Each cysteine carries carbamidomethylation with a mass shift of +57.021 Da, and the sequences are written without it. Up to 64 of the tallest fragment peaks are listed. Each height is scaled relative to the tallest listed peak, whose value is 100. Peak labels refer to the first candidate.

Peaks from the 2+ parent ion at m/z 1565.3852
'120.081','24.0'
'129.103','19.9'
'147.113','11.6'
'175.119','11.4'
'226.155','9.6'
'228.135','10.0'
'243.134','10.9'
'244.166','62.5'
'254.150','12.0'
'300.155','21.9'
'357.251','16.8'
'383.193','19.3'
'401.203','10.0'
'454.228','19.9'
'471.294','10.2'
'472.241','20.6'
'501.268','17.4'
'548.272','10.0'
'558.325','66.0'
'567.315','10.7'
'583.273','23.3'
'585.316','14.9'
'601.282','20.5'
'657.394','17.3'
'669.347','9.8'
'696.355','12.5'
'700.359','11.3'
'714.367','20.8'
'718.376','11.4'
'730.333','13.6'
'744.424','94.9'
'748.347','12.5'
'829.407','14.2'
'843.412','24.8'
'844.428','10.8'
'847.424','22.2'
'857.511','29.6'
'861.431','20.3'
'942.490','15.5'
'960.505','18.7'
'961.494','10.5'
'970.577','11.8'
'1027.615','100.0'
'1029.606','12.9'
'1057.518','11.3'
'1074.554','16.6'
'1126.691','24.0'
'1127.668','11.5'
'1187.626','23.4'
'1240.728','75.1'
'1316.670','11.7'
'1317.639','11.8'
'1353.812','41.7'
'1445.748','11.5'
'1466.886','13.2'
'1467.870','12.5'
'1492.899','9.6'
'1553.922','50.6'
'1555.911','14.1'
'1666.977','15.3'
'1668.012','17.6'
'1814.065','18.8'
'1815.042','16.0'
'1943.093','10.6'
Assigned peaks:
1027.615 y10
744.424 y7
1240.728 y12
558.325 y5
244.166 y2
1553.922 y15
1353.812 y13
857.511 y8
843.412 b8-H2O
120.081 imm. F
1126.691 y11
1187.626 b11
300.155 b3
714.367 b7
861.431 b8
129.103 y1-H2O
1814.065 y17
960.505 b9
657.394 y6
357.251 y3
1074.554 b10
942.490 b9-H2O
585.316 b6
1466.886 y14
696.355 b7-H2O
1316.670 b12
147.113 y1
1445.748 b13-H2O
1057.518 b10-NH3
243.134 b2
567.315 b6-H2O
1943.093 y18
471.294 y4
401.203 internal-EGLT
228.135 internal-NL
226.155 y2-H2O
ID: IEGLTAEFVNLEFLSLINVGLISVSNLPK
Confidence in the match: 0.98
Molecular formula: C145H237N33O43; Theoretical neutral mass: 3128.7373 Da; Intensity explained: 70%; Source protein: Acidic leucine-rich nuclear phosphoprotein 32 family member B (ANP32B, Q92688); Organism: Homo sapiens; Neutral mass: 3128.756 Da

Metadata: The sample material stems from Homo sapiens. Proteins were proteolysed with trypsin. MS/MS fragmentation: HCD.